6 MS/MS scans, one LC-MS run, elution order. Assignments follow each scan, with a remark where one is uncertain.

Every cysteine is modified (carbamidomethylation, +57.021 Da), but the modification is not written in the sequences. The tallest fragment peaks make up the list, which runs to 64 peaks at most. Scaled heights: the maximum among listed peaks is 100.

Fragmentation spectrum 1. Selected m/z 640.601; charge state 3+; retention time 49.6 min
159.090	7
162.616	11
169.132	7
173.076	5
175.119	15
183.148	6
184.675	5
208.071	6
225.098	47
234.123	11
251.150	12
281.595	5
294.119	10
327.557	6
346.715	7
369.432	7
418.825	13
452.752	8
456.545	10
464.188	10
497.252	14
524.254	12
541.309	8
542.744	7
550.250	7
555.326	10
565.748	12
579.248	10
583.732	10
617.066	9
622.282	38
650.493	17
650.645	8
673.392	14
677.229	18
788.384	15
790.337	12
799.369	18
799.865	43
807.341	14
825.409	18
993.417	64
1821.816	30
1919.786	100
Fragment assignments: y6 (550.250), y8 (807.341), y9 (993.417), y10++ (565.748), y11++ (622.282), b2 (225.098), b6 (677.229), b8++ (464.188), y8-NH3 (790.337), y15-H3PO4++ (799.369), b3-H3PO4 (294.119), b6-H3PO4 (579.248), precursor (1919.786), imm(W) (159.090)
Call: SHS(+79.97)LGDIHWEQSGSGDK (90%)
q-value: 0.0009 | Residues the ladder does not order: S1-H2, S3-D6, E10-Q11, S12-K17

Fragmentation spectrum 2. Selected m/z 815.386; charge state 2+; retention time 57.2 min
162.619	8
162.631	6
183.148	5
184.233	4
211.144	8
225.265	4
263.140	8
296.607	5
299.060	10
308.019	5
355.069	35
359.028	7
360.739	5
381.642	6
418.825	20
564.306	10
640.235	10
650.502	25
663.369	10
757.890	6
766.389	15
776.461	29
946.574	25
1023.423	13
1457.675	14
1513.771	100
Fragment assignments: y5 (564.306), y6 (663.369), y7 (776.461), y9 (946.574), precursor-H3PO4++ (766.389)
Call: QMS(+79.97)ADAAVIVSSSKR (90%)
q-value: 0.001 | Residues the ladder does not order: Q1-A6, A7-V8, S11-R15

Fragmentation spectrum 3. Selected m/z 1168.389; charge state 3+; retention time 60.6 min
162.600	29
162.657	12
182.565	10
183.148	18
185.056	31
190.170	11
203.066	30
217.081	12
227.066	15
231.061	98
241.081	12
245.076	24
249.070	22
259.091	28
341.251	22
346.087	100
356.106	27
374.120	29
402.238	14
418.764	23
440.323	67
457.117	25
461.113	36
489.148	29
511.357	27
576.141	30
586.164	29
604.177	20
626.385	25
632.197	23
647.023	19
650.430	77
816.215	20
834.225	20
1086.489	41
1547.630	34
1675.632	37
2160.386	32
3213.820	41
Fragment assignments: none made
Call: not identified

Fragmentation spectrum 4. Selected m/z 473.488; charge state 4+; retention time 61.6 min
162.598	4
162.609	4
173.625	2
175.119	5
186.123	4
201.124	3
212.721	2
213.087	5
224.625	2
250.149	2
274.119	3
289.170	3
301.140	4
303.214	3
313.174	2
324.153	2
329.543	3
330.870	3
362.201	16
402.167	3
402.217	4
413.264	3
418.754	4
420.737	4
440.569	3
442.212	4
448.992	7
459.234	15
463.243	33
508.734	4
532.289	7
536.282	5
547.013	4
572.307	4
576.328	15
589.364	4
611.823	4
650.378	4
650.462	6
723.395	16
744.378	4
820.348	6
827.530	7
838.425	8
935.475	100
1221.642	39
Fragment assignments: y1 (175.119), y2 (303.214), y3 (463.243), y4 (576.328), y5 (723.395), y5++ (362.201), y6 (838.425), y7 (935.475), y8++ (532.289), y10 (1221.642), b2 (186.123), b4-H3PO4 (402.217), b5-H3PO4 (459.234), precursor-H3PO4++++ (448.992), LS internal (201.124), PD internal (213.087)
Call: KGS(+79.97)FGLSAKPDFLCKR (95%); KGSFGLS(+79.97)AKPDFLCKR (5%)
Localization is not certain.
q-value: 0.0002 | Residues the ladder does not order: K1-G2, S3-L6, S7-A8

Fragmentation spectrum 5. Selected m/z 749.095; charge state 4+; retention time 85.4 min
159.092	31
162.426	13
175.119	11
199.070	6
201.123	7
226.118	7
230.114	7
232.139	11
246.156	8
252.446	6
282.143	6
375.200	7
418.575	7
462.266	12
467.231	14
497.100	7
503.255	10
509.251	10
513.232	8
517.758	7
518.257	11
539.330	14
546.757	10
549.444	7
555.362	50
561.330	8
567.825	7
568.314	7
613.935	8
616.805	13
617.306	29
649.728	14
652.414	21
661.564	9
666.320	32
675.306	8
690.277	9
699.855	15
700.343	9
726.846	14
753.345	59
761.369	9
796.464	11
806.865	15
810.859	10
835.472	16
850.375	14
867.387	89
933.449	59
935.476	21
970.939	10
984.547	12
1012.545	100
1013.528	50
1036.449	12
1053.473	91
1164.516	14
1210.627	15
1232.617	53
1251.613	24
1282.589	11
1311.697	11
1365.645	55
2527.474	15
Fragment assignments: y1 (175.119), y2 (246.156), y3 (375.200), y4 (503.255), y5 (666.320), y6 (753.345), y7 (867.387), y8 (1053.473), y10 (1282.589), b8++ (513.232), b10 (1251.613), b11 (1365.645), b12++ (726.846), b13++ (806.865), b16++ (970.939), b19++ (1164.516), y7-NH3 (850.375), y8-NH3 (1036.449), b2-H2O (226.118), b10-H2O++ (617.306), VT internal (201.123), TQ internal (230.114), imm(W) (159.092)
Call: DKLQCHQDILNSCVTQWNSYQEAR (99%)
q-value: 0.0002 | Residues the ladder does not order: D1-D8, T15-Q16

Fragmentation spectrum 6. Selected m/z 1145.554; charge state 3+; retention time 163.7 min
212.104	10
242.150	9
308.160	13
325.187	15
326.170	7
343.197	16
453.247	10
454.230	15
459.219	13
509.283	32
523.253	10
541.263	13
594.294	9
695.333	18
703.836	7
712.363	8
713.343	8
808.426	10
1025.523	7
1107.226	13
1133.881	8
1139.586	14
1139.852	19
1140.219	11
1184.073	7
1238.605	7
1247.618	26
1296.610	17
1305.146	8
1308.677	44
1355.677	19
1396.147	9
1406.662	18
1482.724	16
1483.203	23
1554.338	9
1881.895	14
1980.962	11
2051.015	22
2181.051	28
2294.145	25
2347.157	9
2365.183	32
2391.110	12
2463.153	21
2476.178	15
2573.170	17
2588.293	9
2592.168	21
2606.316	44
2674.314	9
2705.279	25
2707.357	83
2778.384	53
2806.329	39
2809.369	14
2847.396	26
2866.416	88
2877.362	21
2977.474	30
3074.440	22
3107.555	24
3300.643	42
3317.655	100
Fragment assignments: y4 (509.283), y12 (1406.662), y12++ (703.836), y22 (2463.153), y23++ (1296.610), y24 (2705.279), y25 (2806.329), y26 (2877.362), b3 (343.197), y12-H3PO4 (1308.677), y17-H3PO4 (1881.895), y18-H3PO4 (1980.962), y20-H3PO4 (2181.051), y21-H3PO4 (2294.145), y22-H3PO4 (2365.183), y23-H3PO4++ (1247.618), y27-H3PO4 (2866.416), y28-H2O (3074.440), y29-H3PO4 (3107.555), b2-H2O (212.104), b3-H2O (325.187), b3-NH3 (326.170), b4-H2O (453.247), b4-NH3 (454.230), b5-NH3 (541.263), b7-H2O (712.363), b7-NH3 (713.343), b10-H2O (1025.523), b11-NH3 (1139.586), LQ internal (242.150)
Call: QTLQSATIEAIEAVETVEDGEAIRGFS(+79.97)PQHK (90%)
Residues the ladder does not order: Q1-L3, Q4-S5, A10-D19, G20-S27, P28-K31

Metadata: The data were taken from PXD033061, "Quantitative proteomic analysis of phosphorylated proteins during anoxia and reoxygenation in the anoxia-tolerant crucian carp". Derived from Carassius carassius. The study asks how protein phosphorylation in the brain and liver of the anoxia-tolerant crucian carp changes during anoxia and reoxygenation. Fish were kept 5 days in normoxia, 5 days in anoxia, or 5 days in anoxia followed by 1 day of reoxygenation, and phosphopeptides were quantified label-free. This deposit holds only brain runs. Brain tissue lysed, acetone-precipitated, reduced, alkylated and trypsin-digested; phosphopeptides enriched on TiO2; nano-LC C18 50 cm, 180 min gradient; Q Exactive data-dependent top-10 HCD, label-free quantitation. Sample conditions: material: brain; extract: phosphopeptides (TiO2 enrichment). Proteolysis was carried out with trypsin. MS used: Q Exactive.